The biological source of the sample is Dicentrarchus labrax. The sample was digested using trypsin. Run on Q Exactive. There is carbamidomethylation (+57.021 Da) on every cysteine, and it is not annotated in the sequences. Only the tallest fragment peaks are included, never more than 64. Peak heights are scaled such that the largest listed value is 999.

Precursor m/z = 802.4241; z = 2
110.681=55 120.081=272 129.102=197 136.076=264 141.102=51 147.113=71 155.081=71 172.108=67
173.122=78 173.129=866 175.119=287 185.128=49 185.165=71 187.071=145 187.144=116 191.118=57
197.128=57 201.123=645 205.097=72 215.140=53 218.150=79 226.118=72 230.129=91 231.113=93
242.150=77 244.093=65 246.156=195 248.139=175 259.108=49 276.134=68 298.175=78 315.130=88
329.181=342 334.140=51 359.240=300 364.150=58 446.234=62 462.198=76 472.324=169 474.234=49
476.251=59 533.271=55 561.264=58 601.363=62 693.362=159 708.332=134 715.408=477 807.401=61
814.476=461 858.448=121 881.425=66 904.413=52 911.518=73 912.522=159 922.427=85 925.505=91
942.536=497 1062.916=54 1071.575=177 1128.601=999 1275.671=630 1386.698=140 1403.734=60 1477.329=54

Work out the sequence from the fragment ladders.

With a charge of 2+, the precursor at m/z 802.4241 amounts to 1602.834 Da as a neutral molecule.

y ions in order from the C-terminus, measured from water plus a proton (19.018):
y1 175.119: +156.101 = R
y2 246.156: +71.037 = A
y3 359.240: +113.084 = L/I
y4 472.324: +113.084 = L/I
y5 601.363: +129.039 = E
y6 715.408: +114.045 = N
y7 814.476: +99.068 = V
y8 942.536: +128.060 = Q
y9 1071.575: +129.039 = E
y10 1128.601: +57.026 = G
y11 1275.671: +147.070 = F
y12 1403.734: +128.063 = Q
From: last y ion; to: whole peptide (MH+); difference: 200.11 = a gap (could be L/I + S, or T + V, in either order)

Take a proton (1.007) as the start and read the b series from the N-terminus:
b2 201.123: +200.116 = a gap (could be L/I + S, or T + V, in either order)
b3 329.181: +128.058 = Q
b4 476.251: +147.070 = F
b5 533.271: +57.020 = G

So far the sequence reads {200.116}QFGEQVNELLAR, with masses in place of the unread parts. L = Leu or Ile.

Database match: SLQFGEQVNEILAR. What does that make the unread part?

SL accounts for the 200.116 gap (calc. 200.116).
Its calculated mass is 1602.837 Da, and the precursor gives 1602.834.

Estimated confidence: 99%
Peak identities: y1 +R = 175.119 | y2 +A = 246.156 | y3 +L = 359.240 | y4 +I = 472.324 | y5 +E = 601.363 | y6 +N = 715.408 | y7 +V = 814.476 | y8 +Q = 942.536 | y9 +E = 1071.575 | y10 +G = 1128.601 | y11 +F = 1275.671 | y12 +Q = 1403.734 | b2 +SL = 201.123 | b3 +Q = 329.181 | b4 +F = 476.251 | b5 +G = 533.271 | y8-NH3 = 925.505 | y12-NH3 = 1386.698 | y12-H2O++ = 693.362 | a2 = 173.129 | int. LA = 185.128 | int. GE = 187.071 | int. FG = 205.097 | int. LQ = 242.150 | int. NE = 244.093 | int. QF-CO = 248.139 | int. QF = 276.134 | int. GEQ = 315.130 | int. FGE = 334.140 | int. QFGE = 462.198 | immonium F = 120.081